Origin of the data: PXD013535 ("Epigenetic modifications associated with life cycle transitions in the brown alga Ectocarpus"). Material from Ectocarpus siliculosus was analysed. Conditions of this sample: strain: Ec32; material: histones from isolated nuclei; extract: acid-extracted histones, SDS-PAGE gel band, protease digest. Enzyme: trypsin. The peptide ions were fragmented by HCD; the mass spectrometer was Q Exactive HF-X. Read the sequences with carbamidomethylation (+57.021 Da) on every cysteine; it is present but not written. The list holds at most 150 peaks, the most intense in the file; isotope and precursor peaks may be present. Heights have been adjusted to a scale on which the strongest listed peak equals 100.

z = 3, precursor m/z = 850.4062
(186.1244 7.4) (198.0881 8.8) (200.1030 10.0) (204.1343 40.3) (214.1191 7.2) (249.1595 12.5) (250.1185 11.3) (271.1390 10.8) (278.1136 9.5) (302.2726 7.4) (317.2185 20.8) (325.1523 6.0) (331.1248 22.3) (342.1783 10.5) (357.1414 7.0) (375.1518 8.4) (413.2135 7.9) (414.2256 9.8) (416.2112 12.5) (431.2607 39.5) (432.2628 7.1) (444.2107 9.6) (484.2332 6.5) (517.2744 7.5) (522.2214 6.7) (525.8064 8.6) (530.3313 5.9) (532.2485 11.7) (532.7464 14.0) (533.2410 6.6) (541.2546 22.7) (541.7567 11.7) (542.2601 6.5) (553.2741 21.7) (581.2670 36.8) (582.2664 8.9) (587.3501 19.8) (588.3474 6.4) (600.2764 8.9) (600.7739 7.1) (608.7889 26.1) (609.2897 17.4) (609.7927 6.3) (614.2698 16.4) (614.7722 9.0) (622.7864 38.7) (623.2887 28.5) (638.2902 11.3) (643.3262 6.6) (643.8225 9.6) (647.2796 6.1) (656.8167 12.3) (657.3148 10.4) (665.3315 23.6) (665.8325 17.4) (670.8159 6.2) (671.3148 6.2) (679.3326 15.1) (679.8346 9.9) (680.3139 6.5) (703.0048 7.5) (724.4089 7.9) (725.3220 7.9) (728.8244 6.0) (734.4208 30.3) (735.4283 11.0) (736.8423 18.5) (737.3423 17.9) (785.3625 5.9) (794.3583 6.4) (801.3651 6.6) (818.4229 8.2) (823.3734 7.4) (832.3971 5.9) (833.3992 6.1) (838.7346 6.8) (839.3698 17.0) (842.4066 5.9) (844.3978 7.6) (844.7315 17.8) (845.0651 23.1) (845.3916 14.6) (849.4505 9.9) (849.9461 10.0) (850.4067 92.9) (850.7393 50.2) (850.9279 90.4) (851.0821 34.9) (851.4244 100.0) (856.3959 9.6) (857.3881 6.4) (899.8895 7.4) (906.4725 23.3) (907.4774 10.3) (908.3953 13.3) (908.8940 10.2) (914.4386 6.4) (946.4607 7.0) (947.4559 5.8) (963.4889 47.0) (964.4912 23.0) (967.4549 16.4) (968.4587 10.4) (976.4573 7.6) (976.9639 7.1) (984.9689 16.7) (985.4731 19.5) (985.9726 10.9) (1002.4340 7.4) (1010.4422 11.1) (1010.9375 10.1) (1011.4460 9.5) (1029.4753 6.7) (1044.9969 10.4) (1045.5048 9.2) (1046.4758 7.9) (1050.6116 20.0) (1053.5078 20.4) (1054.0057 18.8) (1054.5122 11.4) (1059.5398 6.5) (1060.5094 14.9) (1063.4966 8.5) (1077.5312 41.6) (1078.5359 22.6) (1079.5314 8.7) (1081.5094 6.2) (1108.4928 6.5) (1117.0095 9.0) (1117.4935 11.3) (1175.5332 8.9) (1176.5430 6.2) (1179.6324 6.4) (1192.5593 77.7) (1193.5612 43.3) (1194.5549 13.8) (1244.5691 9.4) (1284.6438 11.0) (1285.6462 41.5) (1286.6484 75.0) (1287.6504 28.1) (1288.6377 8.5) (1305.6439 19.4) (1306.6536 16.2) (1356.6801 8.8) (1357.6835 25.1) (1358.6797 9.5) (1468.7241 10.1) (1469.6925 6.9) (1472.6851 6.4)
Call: GSADLHGSNKNYIDNGGDFGVNLGK 99%
Modifications: none
Formula: C108H165N33O39
Observed mass: 2548.197 Da
Termini: one end was not made by the enzyme
Ions assigned: y2 (204.1343), y3 (317.2185), y4 (431.2607), y5 (530.3313), y6 (587.3501), y7 (734.4208), y9 (906.4725), y10 (963.4889), y11 (1077.5312), y12 (1192.5593), y13 (1305.6439), y14 (1468.7241), y19^2 (984.9689), y20^2 (1053.5078), b4 (331.1248), b5 (444.2107), b6 (581.2670), b7 (638.2902), b8 (725.3220), b9 (839.3698), b10 (967.4549), b10^2 (484.2332), b11 (1081.5094), b11^2 (541.2546), b12 (1244.5691), b12^2 (622.7864), b13^2 (679.3326), b14 (1472.6851), b14^2 (736.8423), b18^2 (908.3953), b20^2 (1010.4422), b22^2 (1117.0095), y2-H2O (186.1244), y10-NH3 (946.4607), y11-NH3 (1060.5094), y12-NH3 (1175.5332), y19-NH3^2 (976.4573), y20-NH3^2 (1044.9969), b3-H2O (198.0881), b11-H2O (1063.4966), b11-H2O^2 (532.2485), b11-NH3^2 (532.7464), b12-NH3^2 (614.2698), b13-NH3^2 (670.8159), b18-NH3^2 (899.8895), b22-NH3^2 (1108.4928), a5 (416.2112), a6 (553.2741), precursor-H2O^3 (844.3978), precursor-NH3^3 (844.7315), precursor^3 (850.4067), int(VN) (214.1191), int(NY-CO) (250.1185), int(GVN) (271.1390), int(NY) (278.1136), y4 13C (432.2628), b11^2 13C (541.7567), b11^2 13C2 (542.2601), b6 13C (582.2664), b12-NH3^2 13C (614.7722), b12^2 13C (623.2887), b13-NH3^2 13C (671.3148), b13^2 13C (679.8346), y7 13C (735.4283), b14^2 13C (737.3423), precursor-NH3^3 13C (845.0651), precursor^3 13C (850.7393), y9 13C (907.4774), b18^2 13C (908.8940), y10-NH3 13C (947.4559), y10 13C (964.4912), b10 13C (968.4587), y19-NH3^2 13C (976.9639), y19^2 13C (985.4731), y19^2 13C2 (985.9726), b20^2 13C (1010.9375), b20^2 13C2 (1011.4460), y20-NH3^2 13C (1045.5048), y20^2 13C (1054.0057), y20^2 13C2 (1054.5122), y11 13C (1078.5359), y11 13C2 (1079.5314), y12-NH3 13C (1176.5430), y12 13C (1193.5612), y12 13C2 (1194.5549), y13 13C (1306.6536)